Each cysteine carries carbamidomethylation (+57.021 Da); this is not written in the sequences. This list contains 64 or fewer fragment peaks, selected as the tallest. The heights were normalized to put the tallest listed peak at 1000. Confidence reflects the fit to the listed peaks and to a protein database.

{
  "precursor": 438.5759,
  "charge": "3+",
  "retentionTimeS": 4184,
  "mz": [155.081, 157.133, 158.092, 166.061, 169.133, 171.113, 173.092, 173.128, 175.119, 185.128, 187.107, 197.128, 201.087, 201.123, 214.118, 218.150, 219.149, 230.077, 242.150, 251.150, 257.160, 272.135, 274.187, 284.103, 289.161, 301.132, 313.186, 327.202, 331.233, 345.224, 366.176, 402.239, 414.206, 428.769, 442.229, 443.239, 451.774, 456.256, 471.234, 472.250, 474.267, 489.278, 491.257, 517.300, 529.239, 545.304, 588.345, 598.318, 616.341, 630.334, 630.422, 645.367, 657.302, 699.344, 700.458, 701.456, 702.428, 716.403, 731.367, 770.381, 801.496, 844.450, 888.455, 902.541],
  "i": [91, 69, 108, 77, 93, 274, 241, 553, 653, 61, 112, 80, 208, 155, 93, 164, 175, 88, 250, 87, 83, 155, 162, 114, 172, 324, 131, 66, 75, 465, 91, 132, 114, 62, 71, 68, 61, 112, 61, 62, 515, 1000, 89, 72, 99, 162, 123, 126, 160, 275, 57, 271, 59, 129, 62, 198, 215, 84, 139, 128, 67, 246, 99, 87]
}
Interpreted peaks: y1-NH3 = 158.092, b2 = 171.113, y1 = 175.119, int(AAA) = 214.118, b3 = 242.150, y2-NH3 = 272.135, y2 = 289.161, b4 = 313.186, int(AAAL) = 327.202, y4-NH3 = 472.250, y4 = 489.278, y5 = 588.345, b7 = 598.318, y6 = 645.367, y7 = 716.403, y9 = 888.455
Peptide call: VAAALGDAGVSINR
Conf.: 0.99
Not ruled out: none in contention
Modified residues: none
Bonds covered: 10 of 13
Protein: Homoserine dehydrogenase (hom, Q5LSN3)
Precursor neutral mass: 1312.706 Da
Order not shown by the fragments: V1-A2, G6-D7, S11-I12
Further peaks fit a co-eluting peptide: GLYHLDAAEAVR (3+), giving y2 = 274.187, y3 = 345.224, b4 = 471.234, y4 = 474.267, y5 = 545.304, y6 = 616.341, b6 = 699.344, y7 = 731.367, b7 = 770.381, y8 = 844.450

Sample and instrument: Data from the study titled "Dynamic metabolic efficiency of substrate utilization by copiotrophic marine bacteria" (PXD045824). The study's record names Alteromonas macleodii and Ruegeria pomeroyi DSS-3. Proteolysis: trypsin. Instrument of acquisition: Orbitrap Fusion.